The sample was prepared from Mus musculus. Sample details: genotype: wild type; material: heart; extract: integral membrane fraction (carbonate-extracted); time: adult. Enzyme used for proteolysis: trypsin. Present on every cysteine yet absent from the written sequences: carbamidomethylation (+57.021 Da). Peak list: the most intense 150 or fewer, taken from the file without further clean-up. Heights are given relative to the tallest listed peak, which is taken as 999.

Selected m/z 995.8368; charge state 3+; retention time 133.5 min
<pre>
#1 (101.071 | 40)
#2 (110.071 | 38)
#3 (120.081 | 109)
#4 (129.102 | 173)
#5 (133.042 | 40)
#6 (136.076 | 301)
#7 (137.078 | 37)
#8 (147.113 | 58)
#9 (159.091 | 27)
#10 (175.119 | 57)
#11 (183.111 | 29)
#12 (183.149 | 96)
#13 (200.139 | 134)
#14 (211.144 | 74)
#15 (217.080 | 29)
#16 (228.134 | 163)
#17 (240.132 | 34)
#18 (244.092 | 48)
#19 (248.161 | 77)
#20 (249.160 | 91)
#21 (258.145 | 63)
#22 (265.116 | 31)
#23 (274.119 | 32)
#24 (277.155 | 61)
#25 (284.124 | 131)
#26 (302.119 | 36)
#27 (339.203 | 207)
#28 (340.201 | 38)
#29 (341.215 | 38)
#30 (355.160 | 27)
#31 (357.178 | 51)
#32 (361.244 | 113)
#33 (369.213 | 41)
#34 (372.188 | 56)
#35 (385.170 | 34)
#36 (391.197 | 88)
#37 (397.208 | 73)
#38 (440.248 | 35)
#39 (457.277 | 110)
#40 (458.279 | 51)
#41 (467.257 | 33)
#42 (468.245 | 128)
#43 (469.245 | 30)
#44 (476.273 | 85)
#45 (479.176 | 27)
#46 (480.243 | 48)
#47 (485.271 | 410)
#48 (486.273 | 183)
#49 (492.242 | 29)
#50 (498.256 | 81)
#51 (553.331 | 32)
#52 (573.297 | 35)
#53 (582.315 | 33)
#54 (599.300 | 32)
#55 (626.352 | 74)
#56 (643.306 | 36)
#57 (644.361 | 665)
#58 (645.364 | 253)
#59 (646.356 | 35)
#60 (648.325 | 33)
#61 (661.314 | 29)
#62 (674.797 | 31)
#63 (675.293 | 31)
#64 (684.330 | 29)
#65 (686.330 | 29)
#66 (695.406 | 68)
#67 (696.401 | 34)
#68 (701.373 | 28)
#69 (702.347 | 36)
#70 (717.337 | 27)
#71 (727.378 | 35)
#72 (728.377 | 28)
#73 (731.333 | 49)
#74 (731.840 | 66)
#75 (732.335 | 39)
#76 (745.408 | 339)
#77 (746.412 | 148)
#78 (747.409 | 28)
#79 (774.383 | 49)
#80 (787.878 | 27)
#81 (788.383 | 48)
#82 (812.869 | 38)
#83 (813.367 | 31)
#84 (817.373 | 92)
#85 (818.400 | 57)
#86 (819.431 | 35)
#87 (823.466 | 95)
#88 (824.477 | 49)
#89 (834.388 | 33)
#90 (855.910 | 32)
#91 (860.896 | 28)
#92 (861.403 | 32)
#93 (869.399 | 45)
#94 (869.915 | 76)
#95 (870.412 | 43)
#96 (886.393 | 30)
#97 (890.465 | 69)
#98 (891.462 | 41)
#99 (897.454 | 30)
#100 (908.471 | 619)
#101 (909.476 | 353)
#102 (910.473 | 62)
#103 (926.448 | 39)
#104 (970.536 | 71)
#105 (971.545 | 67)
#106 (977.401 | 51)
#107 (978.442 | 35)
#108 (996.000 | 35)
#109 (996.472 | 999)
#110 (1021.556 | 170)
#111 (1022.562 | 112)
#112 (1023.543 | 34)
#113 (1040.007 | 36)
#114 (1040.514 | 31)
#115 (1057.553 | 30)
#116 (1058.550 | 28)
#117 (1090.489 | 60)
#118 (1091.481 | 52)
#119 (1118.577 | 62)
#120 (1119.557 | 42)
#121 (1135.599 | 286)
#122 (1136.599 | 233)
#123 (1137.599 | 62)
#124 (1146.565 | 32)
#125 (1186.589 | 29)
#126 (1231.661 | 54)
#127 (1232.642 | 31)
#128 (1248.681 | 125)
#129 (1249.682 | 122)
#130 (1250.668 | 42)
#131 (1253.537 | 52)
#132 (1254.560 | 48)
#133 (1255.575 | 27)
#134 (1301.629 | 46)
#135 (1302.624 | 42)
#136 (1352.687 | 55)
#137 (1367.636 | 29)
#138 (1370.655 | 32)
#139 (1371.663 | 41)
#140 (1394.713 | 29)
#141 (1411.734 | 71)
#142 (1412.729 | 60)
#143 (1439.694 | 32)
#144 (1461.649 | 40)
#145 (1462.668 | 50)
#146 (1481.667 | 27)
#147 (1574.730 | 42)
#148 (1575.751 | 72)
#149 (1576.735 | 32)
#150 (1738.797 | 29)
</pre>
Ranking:
- KENIPLQFSEDCLYLNIYTPADLTK - 0.99
Mods: only the fixed ones | Theoretical neutral mass: 2984.4841 Da | Error: +1.5 ppm | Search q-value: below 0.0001 | Source protein: Carboxylesterase 1D (Ces1d, Q8VCT4) | Organism: Mus musculus | Neutral mass: 2984.489 Da | Order not shown by the fragments: K1-E2, E10-D11, P20-A21
Explained peaks: 147.113 (y1), 248.161 (y2), 361.244 (y3), 476.273 (y4), 644.361 (y6), 745.408 (y7), 908.471 (y8), 1021.556 (y9), 1135.599 (y10), 1248.681 (y11), 1411.734 (y12), 258.145 (b2), 372.188 (b3), 485.271 (b4), 582.315 (b5), 695.406 (b6), 823.466 (b7), 970.536 (b8), 1057.553 (b9), 1301.629 (b11), 1461.649 (b12), 731.333 (b12²⁺), 1574.730 (b13), 787.878 (b13²⁺), 869.399 (b14²⁺), 129.102 (y1-H2O), 626.352 (y6-H2O), 890.465 (y8-H2O), 1118.577 (y10-NH3), 1231.661 (y11-NH3), 1394.713 (y12-NH3), 240.132 (b2-H2O), 355.160 (b3-NH3), 467.257 (b4-H2O), 468.245 (b4-NH3), 339.203 (b6-H2O²⁺), 860.896 (b14-NH3²⁺), 457.277 (a4), 183.149 (int IP-CO), 200.139 (int NI-CO), 211.144 (int IP), 217.080 (int SE), 228.134 (int NI), 244.092 (int EN), 249.160 (int LY-CO), 265.116 (int YT), 277.155 (int LY), 284.124 (int PAD), 341.215 (int LNI), 357.178 (int ENI), 385.170 (int TPAD), 391.197 (int YLN), 397.208 (int PADL), 479.176 (int FSED), 486.273 (int PLQF), 492.242 (int NIYT), 498.256 (int PADLT), 702.347 (int PLQFSE), 101.071 (immonium Q), 120.081 (immonium F), 133.042 (immonium C(cam)), 136.076 (immonium Y), 137.078 (immonium Y 13C), 458.279 (a4 13C), 469.245 (b4-NH3 13C), 645.364 (y6 13C), 731.840 (b12²⁺ 13C), 732.335 (b12²⁺ 13C2), 746.412 (y7 13C), 747.409 (y7 13C2), 788.383 (b13²⁺ 13C), 824.477 (b7 13C), 861.403 (b14-NH3²⁺ 13C), 891.462 (y8-H2O 13C), 909.476 (y8 13C), 910.473 (y8 13C2), 971.545 (b8 13C), 1022.562 (y9 13C), 1058.550 (b9 13C), 1136.599 (y10 13C), 1137.599 (y10 13C2), 1249.682 (y11 13C), 1302.624 (b11 13C), 1412.729 (y12 13C)